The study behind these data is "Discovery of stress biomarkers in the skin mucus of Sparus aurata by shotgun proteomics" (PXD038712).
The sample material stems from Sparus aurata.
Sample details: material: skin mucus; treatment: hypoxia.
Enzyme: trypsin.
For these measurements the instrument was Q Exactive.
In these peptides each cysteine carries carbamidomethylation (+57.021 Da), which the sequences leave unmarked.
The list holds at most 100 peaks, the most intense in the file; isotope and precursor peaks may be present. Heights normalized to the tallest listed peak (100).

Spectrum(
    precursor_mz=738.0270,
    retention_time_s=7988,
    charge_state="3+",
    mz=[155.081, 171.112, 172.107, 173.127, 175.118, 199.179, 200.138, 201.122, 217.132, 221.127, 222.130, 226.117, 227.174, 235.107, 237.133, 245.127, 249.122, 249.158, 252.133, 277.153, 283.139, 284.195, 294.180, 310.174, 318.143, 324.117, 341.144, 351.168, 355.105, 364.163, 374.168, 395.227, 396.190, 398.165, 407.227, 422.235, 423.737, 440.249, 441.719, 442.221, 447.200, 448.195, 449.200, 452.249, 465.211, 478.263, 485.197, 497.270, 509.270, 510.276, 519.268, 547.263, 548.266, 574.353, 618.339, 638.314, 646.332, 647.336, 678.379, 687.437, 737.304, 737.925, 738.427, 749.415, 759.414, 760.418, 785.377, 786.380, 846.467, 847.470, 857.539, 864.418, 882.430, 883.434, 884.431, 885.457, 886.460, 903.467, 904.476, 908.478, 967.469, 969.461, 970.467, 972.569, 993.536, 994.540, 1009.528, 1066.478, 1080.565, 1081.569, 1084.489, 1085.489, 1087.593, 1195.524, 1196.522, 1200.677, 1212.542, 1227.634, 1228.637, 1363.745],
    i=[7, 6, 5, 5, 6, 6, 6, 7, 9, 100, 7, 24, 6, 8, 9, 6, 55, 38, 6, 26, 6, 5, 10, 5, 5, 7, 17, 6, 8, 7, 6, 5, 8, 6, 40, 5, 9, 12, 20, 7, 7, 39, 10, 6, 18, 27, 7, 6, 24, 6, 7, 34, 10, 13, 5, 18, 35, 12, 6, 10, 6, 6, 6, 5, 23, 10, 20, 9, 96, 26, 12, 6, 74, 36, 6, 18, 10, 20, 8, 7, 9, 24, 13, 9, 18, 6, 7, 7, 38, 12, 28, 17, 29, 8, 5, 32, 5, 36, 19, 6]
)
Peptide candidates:
1. YFHVVISGPQDSPFEGGTFK (confidence 99%)
Modified residues: none
Calculated mass: 2211.0637 Da
Explained intensity: 46%
Neutral mass: 2211.059 Da
Order taken from the database: Y1-H3, S7-G8, F19-K20
Peak identities: 294.180 [y2]; 395.227 [y3]; 452.249 [y4]; 509.270 [y5]; 638.314 [y6]; 785.377 [y7]; 882.430 [y8]; 441.719 [y8^2]; 969.461 [y9]; 1084.489 [y10]; 1212.542 [y11]; 448.195 [b3]; 547.263 [b4]; 646.332 [b5]; 759.414 [b6]; 903.467 [b8]; 277.153 [y2-NH3]; 864.418 [y8-H2O]; 1066.478 [y10-H2O]; 1195.524 [y11-NH3]; 885.457 [b8-H2O]; 283.139 [a2]; 519.268 [a4]; 618.339 [a5]; 155.081 [int GP]; 173.127 [int IS-CO]; 201.122 [int IS]; 217.132 [int PF-CO]; 226.117 [int PQ]; 237.133 [int HV]; 245.127 [int PF]; 341.144 [int PQD]; 374.168 [int PFE]; 398.165 [int GPQD]; 442.221 [y8^2 iso1]; 449.200 [b3 iso1]; 510.276 [y5 iso1]; 548.266 [b4 iso1]; 647.336 [b5 iso1]; 760.418 [b6 iso1]; 786.380 [y7 iso1]; 883.434 [y8 iso1]; 884.431 [y8 iso2]; 886.460 [b8-H2O iso1]; 904.476 [b8 iso1]; 970.467 [y9 iso1]; 1085.489 [y10 iso1]; 1196.522 [y11-NH3 iso1]
Probably mixed in: TFFSFPATVAPYK, charge 2, m/z 738.39; its peaks: 249.122 [b2]; 310.174 [y2]; 396.190 [b3]; 407.227 [y3]; 478.263 [y4]; 678.379 [y6]; 749.415 [y7]; 846.467 [y8]; 993.536 [y9]; 1080.565 [y10]; 1227.634 [y11]